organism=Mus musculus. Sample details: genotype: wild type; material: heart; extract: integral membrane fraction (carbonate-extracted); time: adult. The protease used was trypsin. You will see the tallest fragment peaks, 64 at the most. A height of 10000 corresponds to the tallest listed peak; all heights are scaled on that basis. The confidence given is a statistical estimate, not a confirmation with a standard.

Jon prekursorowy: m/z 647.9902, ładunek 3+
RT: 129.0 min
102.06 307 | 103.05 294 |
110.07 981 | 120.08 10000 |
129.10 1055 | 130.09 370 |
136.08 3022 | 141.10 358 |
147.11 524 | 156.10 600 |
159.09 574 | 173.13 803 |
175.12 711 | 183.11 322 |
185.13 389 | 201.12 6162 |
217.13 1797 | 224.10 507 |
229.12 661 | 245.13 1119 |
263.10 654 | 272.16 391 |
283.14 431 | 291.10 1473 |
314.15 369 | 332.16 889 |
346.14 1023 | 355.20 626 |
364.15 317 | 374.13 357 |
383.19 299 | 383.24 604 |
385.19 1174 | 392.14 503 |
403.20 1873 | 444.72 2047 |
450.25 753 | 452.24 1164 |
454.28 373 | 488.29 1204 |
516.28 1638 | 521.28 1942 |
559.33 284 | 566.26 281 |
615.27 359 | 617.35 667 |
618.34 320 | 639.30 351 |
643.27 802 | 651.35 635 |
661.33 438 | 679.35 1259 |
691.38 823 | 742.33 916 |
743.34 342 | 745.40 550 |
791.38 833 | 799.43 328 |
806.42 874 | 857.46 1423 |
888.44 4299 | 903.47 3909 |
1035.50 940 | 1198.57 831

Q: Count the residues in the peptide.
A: Number of residues: 16.

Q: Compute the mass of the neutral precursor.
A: The expression (m/z − 1.00728) × 3 evaluates to 1940.949 Da.

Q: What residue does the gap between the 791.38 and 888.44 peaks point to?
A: The two peaks differ by 97.06; this matches proline (P), residue mass 97.05.

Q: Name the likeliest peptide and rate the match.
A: {"DIPFSAIYFPC(+71.04)YAHVK": "90%"}

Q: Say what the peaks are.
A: 110.07 [imm H]; 120.08 [imm F]; 129.10 [y1-H2O]; 130.09 [y1-NH3]; 136.08 [imm Y]; 147.11 [y1]; 185.13 [int. AI]; 201.12 [a2]; 217.13 [int. PF-CO]; 229.12 [b2]; 245.13 [int. PF]; 272.16 [int. SAI]; 314.15 [int. PFS-H2O]; 332.16 [int. PFS]; 383.24 [y3]; 403.20 [int. PFSA]; 444.72 [y7++]; 454.28 [y4]; 516.28 [int. PFSAI]; 617.35 [y5]; 643.27 [int. PC(+71.04)YAH]; 679.35 [int. PFSAIY]; 742.33 [int. PC(+71.04)YAHV]; 791.38 [y6]; 888.44 [y7]; 1035.50 [y8]; 1198.57 [y9]

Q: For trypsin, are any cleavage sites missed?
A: No missed sites.

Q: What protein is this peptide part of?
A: Electrogenic aspartate/glutamate antiporter SLC25A13, mitochondrial (Slc25a13, Q9QXX4), residues 494 to 509.